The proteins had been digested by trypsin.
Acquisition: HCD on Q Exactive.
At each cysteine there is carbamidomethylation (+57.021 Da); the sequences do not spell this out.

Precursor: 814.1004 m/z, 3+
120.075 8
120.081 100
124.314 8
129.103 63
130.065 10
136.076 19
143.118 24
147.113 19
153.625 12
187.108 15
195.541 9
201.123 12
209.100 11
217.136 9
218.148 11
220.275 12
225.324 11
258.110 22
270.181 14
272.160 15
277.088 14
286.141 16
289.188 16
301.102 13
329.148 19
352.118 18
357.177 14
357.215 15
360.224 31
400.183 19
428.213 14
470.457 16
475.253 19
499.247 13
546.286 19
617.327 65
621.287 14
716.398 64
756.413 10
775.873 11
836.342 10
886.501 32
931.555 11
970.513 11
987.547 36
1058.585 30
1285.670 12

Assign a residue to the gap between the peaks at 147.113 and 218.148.
They sit 71.035 apart, and that matches alanine (A) (residue mass 71.037).

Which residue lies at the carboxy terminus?
Residue: lysine (K).

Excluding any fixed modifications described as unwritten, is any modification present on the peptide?
Yes, this peptide has oxidation on M7.

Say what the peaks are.
- 147.11: y(1)
- 218.15: y(2)
- 289.19: y(3)
- 360.22: y(4)
- 475.25: y(5)
- 546.29: y(6)
- 617.33: y(7)
- 716.40: y(8)
- 886.50: y(10)
- 987.55: y(11)
- 1058.59: y(12)
- 357.22: b(3)
- 129.10: y(1)-H2O
- 201.12: y(2)-NH3
- 272.16: y(3)-NH3
- 970.51: y(11)-NH3
- 187.11: SV internal
- 258.11: AAD internal
- 270.18: LGV internal
- 277.09: M[+15.9949]E internal
- 286.14: DLG internal
- 329.15: AADA internal
- 357.18: VAAD internal
- 120.08: Imm-F

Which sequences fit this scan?
LKDLGVM[+15.9949]EFFSVATGIVAADAAAK - 0.99

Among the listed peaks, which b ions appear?
b3.

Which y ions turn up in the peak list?
y1, y2, y3, y4, y5, y6, y7, y8, y10, y11 and y12.